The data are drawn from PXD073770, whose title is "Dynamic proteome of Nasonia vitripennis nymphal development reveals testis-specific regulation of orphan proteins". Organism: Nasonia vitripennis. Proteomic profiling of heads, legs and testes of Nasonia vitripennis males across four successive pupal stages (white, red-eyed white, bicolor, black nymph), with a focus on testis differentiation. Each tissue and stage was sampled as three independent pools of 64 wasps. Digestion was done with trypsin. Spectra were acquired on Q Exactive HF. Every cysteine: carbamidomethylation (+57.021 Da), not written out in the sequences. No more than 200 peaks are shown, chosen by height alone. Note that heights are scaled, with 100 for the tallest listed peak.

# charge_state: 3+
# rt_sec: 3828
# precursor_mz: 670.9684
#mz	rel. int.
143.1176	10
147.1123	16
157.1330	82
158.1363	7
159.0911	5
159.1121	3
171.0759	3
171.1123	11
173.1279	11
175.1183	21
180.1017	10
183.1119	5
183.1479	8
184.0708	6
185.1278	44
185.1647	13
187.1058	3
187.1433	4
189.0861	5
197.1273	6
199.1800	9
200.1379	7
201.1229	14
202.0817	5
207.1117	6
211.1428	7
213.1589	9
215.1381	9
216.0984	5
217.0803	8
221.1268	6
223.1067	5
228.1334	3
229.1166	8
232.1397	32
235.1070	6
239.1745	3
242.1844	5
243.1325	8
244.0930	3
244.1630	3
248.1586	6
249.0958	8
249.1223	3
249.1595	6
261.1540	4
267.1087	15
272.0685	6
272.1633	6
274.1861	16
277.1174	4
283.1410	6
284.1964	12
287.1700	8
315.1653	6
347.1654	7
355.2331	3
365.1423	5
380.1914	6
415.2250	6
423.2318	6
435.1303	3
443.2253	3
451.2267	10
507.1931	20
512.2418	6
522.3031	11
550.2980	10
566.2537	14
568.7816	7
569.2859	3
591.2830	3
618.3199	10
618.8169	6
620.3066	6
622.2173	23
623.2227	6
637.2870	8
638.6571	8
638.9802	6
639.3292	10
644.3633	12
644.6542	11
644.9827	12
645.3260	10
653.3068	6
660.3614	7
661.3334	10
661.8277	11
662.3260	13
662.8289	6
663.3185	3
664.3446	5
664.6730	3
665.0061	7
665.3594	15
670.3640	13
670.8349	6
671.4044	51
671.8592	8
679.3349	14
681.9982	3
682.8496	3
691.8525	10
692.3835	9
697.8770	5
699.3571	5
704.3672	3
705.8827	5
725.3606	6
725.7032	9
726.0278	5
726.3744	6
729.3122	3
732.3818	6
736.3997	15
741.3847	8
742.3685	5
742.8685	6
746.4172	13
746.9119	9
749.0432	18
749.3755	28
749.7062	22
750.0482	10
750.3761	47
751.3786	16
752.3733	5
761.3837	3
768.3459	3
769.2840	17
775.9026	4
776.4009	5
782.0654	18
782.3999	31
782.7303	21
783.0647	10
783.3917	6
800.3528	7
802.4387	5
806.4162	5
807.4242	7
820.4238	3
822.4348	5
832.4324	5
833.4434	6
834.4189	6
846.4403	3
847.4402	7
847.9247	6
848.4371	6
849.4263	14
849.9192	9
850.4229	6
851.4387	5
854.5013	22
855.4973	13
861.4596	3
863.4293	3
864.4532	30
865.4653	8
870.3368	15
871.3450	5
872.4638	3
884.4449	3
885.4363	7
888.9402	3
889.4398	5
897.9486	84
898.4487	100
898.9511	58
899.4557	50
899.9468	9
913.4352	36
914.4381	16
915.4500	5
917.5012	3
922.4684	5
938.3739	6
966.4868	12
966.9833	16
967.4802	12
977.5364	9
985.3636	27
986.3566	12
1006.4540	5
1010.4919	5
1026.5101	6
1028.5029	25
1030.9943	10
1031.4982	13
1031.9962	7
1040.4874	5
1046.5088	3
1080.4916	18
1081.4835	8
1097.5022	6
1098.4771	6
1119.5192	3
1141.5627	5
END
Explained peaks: y1 at 175.1183; y2 at 232.1397; y3 at 347.1654; y4 at 507.1931; y5 at 622.2173; y6 at 769.2840; y7 at 870.3368; y8 at 985.3636; b2 at 185.1278; b4 at 451.2267; b5 at 566.2537; b6 at 679.3349; b7 at 750.3761; b8 at 913.4352; b9 at 1026.5101; b6-H2O at 661.3334; a2 at 157.1330; a4 at 423.2318; a8 at 885.4363; a2 iso1 at 158.1363; y5 iso1 at 623.2227; b7 iso1 at 751.3786; y7 iso1 at 871.3450; b8 iso1 at 914.4381
Rank 1: LAHEDIAYIDTFDCN(+0.98)GR
Match confidence: 0.99
Other contenders: none found
PTMs: deamidation on N15 | Molecular formula: C86H127N23O31S | Calculated monoisotopic mass: 2009.8789 Da | Share of listed intensity explained: 23% | Bond coverage: 14 of 16 | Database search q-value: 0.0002 | Organism: Nasonia vitripennis